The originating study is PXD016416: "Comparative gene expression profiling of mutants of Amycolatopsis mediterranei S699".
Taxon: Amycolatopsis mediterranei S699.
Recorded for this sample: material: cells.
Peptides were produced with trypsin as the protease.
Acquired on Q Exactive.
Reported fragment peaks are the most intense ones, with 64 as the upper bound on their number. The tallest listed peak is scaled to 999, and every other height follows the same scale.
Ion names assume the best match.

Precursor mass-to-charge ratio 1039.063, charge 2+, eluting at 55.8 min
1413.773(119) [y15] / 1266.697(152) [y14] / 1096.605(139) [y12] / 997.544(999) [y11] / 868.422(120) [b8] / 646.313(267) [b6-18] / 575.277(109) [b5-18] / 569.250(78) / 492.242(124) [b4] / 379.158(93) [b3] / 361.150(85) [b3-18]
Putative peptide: [Carbamidomethyl]-YSALTAFGLVPAGLAGADVAR (confidence 40%)
Measured neutral mass: 2076.111 Da